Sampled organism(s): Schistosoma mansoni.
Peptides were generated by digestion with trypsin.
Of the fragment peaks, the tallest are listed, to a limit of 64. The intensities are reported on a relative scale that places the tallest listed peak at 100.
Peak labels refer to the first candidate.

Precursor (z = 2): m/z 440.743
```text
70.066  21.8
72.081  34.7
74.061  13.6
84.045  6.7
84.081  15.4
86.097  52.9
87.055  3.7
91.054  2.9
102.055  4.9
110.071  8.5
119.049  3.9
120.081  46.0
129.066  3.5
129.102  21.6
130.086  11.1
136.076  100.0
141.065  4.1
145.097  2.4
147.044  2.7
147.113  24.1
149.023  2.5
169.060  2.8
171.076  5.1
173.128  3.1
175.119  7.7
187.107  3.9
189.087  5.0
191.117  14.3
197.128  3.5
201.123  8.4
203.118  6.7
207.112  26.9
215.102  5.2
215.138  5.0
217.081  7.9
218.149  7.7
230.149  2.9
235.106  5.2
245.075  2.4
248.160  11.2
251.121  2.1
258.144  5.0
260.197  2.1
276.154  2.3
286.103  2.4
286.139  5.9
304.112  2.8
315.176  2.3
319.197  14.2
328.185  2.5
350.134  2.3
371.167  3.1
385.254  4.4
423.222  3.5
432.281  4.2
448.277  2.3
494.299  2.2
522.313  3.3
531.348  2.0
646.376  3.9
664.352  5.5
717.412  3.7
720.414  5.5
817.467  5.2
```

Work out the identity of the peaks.
ion	m/z
y_1+ +K	147.113
y_2+ +A	218.149
y_3+ +T	319.197
y_4+ +I	432.281
y_5+ +V	531.348
y_6+ +D	646.376
y_7+ +A	717.412
b_2+ +YA	235.106
b_3+ +D	350.134
y_1-H2O+	129.102
y_1-NH3+	130.086
y_2-NH3+	201.123
y_6-NH3++	315.176
a_2+	207.112
internal DV-CO	187.107
internal IT-H2O	197.128
internal DV	215.102
internal IT	215.138
internal ADV	286.139
internal DVI	328.185
imm V	72.081
imm T	74.061
imm K-NH3	84.081
imm L/I	86.097
imm Y	136.076

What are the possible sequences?
YADVITAK
Assignment confidence: confident
Probably co-isolated: ANSDLPPTHPIR (3+, m/z 439.90): y_1+ 175.119, y_3+ 385.254, y_4+ 522.313, y_6+ 720.414, y_7+ 817.467